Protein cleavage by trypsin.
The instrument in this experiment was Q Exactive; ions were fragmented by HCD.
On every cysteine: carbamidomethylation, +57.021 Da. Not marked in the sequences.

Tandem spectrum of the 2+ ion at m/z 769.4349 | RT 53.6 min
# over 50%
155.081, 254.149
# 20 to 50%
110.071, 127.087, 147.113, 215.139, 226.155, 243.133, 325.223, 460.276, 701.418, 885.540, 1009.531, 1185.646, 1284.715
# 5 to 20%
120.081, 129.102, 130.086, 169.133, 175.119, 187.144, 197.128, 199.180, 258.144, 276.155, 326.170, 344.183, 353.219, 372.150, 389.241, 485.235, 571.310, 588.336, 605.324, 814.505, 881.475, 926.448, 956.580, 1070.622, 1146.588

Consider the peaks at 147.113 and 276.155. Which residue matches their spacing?
That is a gap of 129.042, so it matches glutamate (E) (residue mass 129.043).

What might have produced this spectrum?
GPVVDNAALLQALEK (confidence 99%)

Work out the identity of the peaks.
147.113: y1 | 276.155: y2 | 389.241: y3 | 460.276: y4 | 588.336: y5 | 701.418: y6 | 814.505: y7 | 885.540: y8 | 956.580: y9 | 1070.622: y10 | 1185.646: y11 | 1284.715: y12 | 155.081: b2 | 254.149: b3 | 353.219: b4 | 129.102: y1-H2O | 130.086: y1-NH3 | 258.144: y2-H2O | 571.310: y5-NH3 | 127.087: a2 | 226.155: a3 | 325.223: a4 | 169.133: int(PV-CO) | 197.128: int(PV) | 215.139: int(LE-CO) | 243.133: int(LE) | 372.150: int(DNAA)